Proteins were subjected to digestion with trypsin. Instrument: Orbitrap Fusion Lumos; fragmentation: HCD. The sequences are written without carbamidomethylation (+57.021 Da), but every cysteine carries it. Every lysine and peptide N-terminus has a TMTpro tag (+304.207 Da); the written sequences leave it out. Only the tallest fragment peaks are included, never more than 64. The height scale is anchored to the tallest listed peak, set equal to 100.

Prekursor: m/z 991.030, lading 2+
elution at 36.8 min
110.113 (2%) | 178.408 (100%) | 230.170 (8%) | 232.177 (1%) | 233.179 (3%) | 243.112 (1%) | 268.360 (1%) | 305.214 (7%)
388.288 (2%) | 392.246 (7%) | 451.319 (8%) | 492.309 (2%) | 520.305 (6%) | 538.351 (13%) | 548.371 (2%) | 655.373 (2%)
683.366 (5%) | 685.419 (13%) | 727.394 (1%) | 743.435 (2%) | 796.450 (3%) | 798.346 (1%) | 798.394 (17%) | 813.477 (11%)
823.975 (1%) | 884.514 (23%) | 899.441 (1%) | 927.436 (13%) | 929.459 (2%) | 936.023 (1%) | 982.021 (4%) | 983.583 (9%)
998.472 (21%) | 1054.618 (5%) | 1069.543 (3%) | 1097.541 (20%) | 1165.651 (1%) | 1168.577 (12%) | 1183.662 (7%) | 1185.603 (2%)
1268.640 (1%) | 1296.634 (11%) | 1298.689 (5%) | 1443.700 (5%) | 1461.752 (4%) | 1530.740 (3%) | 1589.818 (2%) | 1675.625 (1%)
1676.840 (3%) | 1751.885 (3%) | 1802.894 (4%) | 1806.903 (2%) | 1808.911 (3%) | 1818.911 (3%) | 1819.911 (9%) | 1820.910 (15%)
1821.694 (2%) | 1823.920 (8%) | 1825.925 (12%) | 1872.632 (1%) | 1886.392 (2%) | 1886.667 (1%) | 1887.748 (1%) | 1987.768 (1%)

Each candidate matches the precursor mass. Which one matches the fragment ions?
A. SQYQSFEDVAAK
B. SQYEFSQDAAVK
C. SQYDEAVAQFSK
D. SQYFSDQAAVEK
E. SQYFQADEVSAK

C: SQYDEAVAQFSK.

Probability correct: 99%
Labelled peaks: intact tag = 305.214; b1 = 392.246; y1 = 451.319; a2 = 492.309; b2 = 520.305; y2 = 538.351; a3 = 655.373; b3 = 683.366; y3 = 685.419; y4-NH3 = 796.450; b4 = 798.394; y4 = 813.477; y5 = 884.514; a5 = 899.441; b5 = 927.436; precursor-H2O(2+) = 982.021; y6 = 983.583; b6 = 998.472; y7 = 1054.618; a7 = 1069.543; b7 = 1097.541; y8-H2O = 1165.651; b8 = 1168.577; y8 = 1183.662; a9 = 1268.640; b9 = 1296.634; y9 = 1298.689; b10 = 1443.700; y10 = 1461.752; b11 = 1530.740; y11 = 1589.818